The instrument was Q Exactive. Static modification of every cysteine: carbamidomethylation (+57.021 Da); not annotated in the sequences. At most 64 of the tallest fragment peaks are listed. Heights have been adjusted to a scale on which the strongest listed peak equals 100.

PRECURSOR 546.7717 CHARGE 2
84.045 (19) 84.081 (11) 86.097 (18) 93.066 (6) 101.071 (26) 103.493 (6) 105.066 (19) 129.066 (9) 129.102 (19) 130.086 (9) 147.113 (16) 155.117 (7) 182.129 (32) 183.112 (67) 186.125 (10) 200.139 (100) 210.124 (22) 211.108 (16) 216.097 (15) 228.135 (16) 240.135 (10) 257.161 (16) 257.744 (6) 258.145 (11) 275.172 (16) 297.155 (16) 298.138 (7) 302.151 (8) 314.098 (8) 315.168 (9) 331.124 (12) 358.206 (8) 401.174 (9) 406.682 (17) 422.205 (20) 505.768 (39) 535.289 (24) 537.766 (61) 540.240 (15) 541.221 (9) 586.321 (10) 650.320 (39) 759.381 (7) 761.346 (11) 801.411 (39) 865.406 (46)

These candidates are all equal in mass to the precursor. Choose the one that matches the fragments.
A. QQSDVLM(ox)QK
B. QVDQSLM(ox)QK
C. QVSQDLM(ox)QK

Option C. Matched b and y ions stand at 4 for A, 6 for B and 8 for C.

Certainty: 99%
Peak labels:
- 84.045: imm Q-NH3
- 84.081: imm K-NH3
- 86.097: imm L/I
- 101.071: a1
- 129.102: y1-H2O
- 130.086: y1-NH3
- 147.113: y1
- 200.139: a2
- 210.124: b2-H2O
- 211.108: b2-NH3
- 216.097: internal SQ
- 228.135: b2
- 257.161: y2-H2O
- 258.145: y2-NH3
- 275.172: y2
- 297.155: b3-H2O
- 298.138: b3-NH3
- 315.168: b3
- 331.124: internal SQD
- 358.206: y3-CH4SO
- 422.205: y3
- 535.289: y4
- 537.766: parent-H2O²⁺
- 540.240: b5-H2O
- 541.221: b5-NH3
- 586.321: y5-CH4SO
- 650.320: y5
- 761.346: y6-NH3
- 801.411: y7-CH4SO
- 865.406: y7